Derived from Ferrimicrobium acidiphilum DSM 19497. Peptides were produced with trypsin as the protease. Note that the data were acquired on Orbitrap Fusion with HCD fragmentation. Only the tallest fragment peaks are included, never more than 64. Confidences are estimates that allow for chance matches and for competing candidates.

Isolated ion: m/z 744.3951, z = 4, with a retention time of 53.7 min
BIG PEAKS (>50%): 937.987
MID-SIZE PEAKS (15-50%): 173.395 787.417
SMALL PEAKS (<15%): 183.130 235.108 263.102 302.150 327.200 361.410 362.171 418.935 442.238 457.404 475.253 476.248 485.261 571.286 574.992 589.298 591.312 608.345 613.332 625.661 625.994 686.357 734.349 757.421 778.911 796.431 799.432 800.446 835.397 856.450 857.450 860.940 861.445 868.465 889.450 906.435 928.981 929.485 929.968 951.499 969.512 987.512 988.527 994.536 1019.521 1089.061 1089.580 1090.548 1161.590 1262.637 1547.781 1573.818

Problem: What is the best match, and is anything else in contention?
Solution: DFVLNPLSTLPGFPTLTAAIATYEHASK (almost certain)

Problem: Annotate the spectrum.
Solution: 235.108 a2; 263.102 b2; 302.150 internal PGF; 327.200 internal VLN; 362.171 b3; 442.238 y4; 475.253 b4; 571.286 y5; 589.298 b5; 613.332 internal PGFPTL; 625.661 y18 3+; 625.994 y18 3+ isotope; 686.357 b6; 734.349 y6; 778.911 y15-NH3 2+; 787.417 y15 2+; 799.432 b7; 835.397 y7; 860.940 y16 2+; 861.445 y16 2+ isotope; 868.465 b8-H2O; 889.450 y17 2+; 906.435 y8; 928.981 y18-H2O 2+; 929.485 y18-NH3 2+; 937.987 y18 2+; 969.512 b9-H2O; 987.512 b9; 994.536 y19 2+; 1019.521 y9; 1090.548 y10; 1161.590 y11; 1262.637 y12; 1573.818 y15

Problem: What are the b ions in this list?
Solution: b2, b3, b4, b5, b6, b7 and b9.